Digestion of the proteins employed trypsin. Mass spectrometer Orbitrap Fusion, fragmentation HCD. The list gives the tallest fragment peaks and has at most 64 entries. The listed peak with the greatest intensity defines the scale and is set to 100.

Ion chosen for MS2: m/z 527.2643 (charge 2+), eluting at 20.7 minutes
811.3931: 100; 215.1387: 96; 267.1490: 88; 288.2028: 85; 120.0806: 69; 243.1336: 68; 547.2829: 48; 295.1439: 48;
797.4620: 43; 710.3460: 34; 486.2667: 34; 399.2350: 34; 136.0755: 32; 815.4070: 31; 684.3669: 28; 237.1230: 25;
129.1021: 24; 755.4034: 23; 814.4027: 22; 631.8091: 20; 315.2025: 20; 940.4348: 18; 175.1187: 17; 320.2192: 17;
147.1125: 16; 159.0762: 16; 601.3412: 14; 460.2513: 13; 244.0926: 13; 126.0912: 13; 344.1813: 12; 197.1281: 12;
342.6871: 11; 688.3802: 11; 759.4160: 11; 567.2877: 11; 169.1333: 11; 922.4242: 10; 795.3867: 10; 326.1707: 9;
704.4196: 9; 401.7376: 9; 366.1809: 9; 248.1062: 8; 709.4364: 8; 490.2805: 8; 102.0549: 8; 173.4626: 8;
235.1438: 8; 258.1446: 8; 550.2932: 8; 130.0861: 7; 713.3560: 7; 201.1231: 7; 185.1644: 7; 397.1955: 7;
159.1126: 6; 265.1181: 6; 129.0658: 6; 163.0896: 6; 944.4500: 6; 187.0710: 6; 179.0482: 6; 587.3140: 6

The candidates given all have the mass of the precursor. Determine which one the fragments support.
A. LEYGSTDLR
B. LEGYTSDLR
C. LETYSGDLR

C. Ion matches (b and y): 5 for A, 5 for B and 9 for C.

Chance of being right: 0.99
Assignments: imm. E = 102.0549; imm. Y = 136.0755; y1 = 175.1187; a2 = 215.1387; b2 = 243.1336; y2 = 288.2028; b3-H2O = 326.1707; b3 = 344.1813; y7-H2O++ = 397.1955; y4 = 460.2513; y5 = 547.2829; y6 = 710.3460; y7 = 811.3931; y8-H2O = 922.4242; y8 = 940.4348